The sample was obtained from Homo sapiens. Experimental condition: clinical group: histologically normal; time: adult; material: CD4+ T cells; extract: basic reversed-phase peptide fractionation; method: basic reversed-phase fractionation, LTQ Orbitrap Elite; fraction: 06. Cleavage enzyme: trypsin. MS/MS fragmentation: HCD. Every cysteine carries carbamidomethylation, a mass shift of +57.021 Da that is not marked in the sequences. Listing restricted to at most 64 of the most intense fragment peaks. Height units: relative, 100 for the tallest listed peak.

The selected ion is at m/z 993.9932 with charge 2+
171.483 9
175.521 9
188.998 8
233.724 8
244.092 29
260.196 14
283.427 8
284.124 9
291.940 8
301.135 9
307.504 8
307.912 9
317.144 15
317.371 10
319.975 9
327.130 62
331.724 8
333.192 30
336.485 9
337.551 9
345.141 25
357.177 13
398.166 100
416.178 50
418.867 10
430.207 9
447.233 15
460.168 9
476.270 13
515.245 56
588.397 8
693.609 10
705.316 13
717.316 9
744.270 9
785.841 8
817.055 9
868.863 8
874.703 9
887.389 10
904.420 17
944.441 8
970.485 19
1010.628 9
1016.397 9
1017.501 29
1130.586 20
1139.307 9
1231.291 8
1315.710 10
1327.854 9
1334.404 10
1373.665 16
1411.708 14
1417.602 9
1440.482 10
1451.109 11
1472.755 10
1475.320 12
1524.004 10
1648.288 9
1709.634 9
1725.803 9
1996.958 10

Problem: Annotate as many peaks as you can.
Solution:
mz,ion
244.092,b2
317.144,a3
327.130,b3-18
333.192,y2
345.141,b3
357.177,DQI internal
398.166,b4-18
416.178,b4
430.207,y3-17
447.233,y3
515.245,b5
705.316,y5
887.389,y7-17
904.420,y7
970.485,b9
1017.501,y8
1130.586,y9
1373.665,y11
1411.708,b13
1472.755,y12

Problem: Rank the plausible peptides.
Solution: (carb)-EATAVVDQILAQEENWK - 99%

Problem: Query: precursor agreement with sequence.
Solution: m/z calculated: 993.9920. Resulting error: +1.2 ppm.

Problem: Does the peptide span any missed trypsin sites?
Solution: Count: 0.